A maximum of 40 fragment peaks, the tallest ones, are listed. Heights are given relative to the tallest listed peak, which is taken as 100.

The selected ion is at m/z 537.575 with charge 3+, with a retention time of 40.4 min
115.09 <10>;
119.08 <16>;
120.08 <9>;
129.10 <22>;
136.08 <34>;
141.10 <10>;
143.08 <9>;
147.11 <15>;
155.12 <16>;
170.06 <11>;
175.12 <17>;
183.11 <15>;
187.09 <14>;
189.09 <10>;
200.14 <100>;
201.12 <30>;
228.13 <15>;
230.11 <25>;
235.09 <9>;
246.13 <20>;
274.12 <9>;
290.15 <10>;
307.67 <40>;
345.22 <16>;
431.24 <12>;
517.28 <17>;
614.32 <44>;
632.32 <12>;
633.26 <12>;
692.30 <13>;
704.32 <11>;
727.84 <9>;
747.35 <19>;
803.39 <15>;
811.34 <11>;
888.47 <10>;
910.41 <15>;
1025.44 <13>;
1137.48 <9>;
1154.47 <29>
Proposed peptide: NITQEDYDSNHFK
Confidence in the match: very high
Modified residues: none; Molecular formula: C69H99N19O26; Calculated mass: 1609.7009 Da; Matched intensity: 47%; Protein: Chromatin-remodeling ATPase INO80 (INO80, Q9ULG1); Protein positions: 436-448; Measured neutral mass: 1609.703 Da; Order not shown by the fragments: N1-I2, T3-Q4, S9-N10, H11-F12
Fragment ions:
200.14,a2
136.08,Imm-Y
1154.47,y9
230.11,internal TQ
129.10,y1-18
747.35,y6
910.41,y7
147.11,y1
228.13,b2
692.30,y11(2+)
1025.44,y8
632.32,y5
633.26,y10-17(2+)
431.24,y3
120.08,Imm-F

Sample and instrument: Sample organism: Homo sapiens. Sample conditions: material: peripheral blood mononuclear cell nuclear extract; treatment: none (nuclear proteome); extract: nuclear extract, FASP digest; method: label-free, SAX fractionation; fraction: SAX pH 5. Fragmentation type: HCD.